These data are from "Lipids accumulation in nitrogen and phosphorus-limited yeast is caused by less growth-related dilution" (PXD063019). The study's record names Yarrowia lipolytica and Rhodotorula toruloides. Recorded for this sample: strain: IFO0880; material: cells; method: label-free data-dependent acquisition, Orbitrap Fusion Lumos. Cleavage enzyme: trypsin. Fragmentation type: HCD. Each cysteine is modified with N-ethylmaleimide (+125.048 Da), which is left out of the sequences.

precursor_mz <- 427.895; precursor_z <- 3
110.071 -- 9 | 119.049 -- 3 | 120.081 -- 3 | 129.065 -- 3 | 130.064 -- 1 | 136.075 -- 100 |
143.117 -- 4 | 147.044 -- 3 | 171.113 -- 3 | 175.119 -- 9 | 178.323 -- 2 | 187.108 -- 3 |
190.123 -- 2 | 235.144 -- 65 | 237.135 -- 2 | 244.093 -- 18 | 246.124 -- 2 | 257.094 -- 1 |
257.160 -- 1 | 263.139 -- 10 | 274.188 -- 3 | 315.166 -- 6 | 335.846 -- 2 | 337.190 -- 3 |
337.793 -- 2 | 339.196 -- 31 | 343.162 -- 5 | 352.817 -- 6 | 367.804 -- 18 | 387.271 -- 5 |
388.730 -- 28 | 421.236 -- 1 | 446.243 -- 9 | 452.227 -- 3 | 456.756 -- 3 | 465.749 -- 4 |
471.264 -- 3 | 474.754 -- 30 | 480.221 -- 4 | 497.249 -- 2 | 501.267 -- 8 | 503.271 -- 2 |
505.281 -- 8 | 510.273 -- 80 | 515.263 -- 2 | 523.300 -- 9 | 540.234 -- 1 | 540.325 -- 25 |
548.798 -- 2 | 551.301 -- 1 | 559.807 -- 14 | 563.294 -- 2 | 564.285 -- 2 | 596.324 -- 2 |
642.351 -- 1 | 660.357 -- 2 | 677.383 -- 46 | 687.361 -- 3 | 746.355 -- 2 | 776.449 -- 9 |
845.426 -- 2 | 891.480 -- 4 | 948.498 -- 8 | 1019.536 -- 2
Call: YVAGDVHH(ox)LVR
Posterior probability: 90%
PTMs: oxidation on H8
Calculated monoisotopic mass: 1280.6626 Da
Bonds covered: 10 of 10
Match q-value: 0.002
Residues the ladder does not order: none
Marked peaks: 136.075: immonium Y, 510.273: y(9)^2, 235.144: a(2), 677.383: y(5), 339.196: y(5)^2, 474.754: y(8)^2, 388.730: y(6)^2, 540.325: y(4), 244.093: int(AGD), 559.807: y(10)^2, 263.139: b(2), 776.449: y(6), 175.119: y(1), 110.071: immonium H, 446.243: y(7)^2, 523.300: y(4)-NH3, 501.267: y(9)-H2O^2, 948.498: y(8), 343.162: int(VAGD), 387.271: y(3), 891.480: y(7), 465.749: y(8)-H2O^2, 143.117: int(VA-CO), 274.188: y(2), 129.065: int(AG), 171.113: int(VA), 1019.536: y(9), 503.271: int(VHH(ox)L), 237.135: int(VH), 660.357: y(5)-NH3, 257.160: y(2)-NH3